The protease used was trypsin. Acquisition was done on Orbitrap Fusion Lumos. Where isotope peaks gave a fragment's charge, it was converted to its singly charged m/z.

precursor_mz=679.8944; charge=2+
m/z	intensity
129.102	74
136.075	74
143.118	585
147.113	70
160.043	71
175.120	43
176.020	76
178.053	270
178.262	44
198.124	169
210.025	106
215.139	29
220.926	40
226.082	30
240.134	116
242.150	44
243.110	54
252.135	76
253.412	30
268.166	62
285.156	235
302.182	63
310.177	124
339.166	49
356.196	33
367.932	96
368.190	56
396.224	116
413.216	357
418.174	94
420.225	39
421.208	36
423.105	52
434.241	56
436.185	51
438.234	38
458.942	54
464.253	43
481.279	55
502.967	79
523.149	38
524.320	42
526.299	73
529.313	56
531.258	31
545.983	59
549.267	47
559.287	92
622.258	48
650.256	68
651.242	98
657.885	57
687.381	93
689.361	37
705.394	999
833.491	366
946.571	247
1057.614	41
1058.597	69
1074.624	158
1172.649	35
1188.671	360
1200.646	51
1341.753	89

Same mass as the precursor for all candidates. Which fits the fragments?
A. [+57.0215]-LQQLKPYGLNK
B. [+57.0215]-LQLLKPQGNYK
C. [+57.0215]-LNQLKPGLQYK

Option C. Count the b and y ions that match: 2 for A, 3 for B and 11 for C.

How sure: fairly high
Fragment ions: 129.102 [y1-H2O], 136.075 [imm(Y)], 143.118 [a1], 147.113 [y1], 242.150 [int. QL], 243.110 [int. NQ], 268.166 [int. PGL], 285.156 [b2], 310.177 [y2], 356.196 [int. NQL], 396.224 [b7-NH3(2+)], 413.216 [b3], 420.225 [y3-H2O], 421.208 [y3-NH3], 438.234 [y3], 526.299 [b4], 529.313 [y9-NH3(2+)], 559.287 [int. PGLQY], 705.394 [y6], 833.491 [y7], 946.571 [y8], 1057.614 [y9-NH3], 1074.624 [y9], 1188.671 [y10]